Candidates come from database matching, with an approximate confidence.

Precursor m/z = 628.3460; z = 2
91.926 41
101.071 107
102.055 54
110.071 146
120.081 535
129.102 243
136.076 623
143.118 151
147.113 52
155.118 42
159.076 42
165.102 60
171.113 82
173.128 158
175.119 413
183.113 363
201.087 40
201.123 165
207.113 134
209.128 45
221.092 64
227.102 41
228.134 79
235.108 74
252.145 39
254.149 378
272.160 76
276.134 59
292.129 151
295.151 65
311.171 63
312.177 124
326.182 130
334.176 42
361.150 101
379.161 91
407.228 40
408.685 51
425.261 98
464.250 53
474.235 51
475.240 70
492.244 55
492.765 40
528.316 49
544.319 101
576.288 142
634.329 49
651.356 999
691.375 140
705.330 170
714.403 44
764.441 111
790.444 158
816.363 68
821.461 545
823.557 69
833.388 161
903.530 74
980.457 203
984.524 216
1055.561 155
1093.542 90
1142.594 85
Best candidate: LSAYGLPELHR (confident)
Modifications: none
Calculated mass: 1254.6721 Da
Error: +4.3 ppm
Intensity explained: 66%
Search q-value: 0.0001
Protein's organism: Acetivibrio thermocellus
Residues the ladder does not order: P7-E8
Peak assignments:
* 102.055 = immonium E
* 110.071 = immonium H
* 136.076 = immonium Y
* 143.118 = int. GL-CO
* 159.076 = int. SA
* 171.113 = int. GL
* 173.128 = a2
* 175.119 = y1
* 183.113 = b2-H2O
* 201.123 = b2
* 207.113 = int. AY-CO
* 221.092 = int. YG
* 227.102 = int. PE
* 235.108 = int. AY
* 254.149 = b3-H2O
* 272.160 = b3
* 292.129 = int. AYG
* 295.151 = y2-NH3
* 312.177 = y2
* 326.182 = y5++
* 334.176 = int. YGL
* 379.161 = int. SAYG
* 425.261 = y3
* 464.250 = a5
* 474.235 = b5-H2O
* 492.244 = b5
* 492.765 = y8++
* 634.329 = y5-NH3
* 651.356 = y5
* 764.441 = y6
* 821.461 = y7
* 984.524 = y8
* 1055.561 = y9
* 1142.594 = y10

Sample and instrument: Sample details: organism: SEM1b microbial consortium (Ruminiclostridium thermocellum, Coprothermobacter proteolyticus, Methanothermobacter thermautotrophicus and others); material: cells from culture; medium: spruce cellulose medium; time: 13 h. The sample was digested using trypsin. MS2 spectra: HCD, acquired on Q Exactive.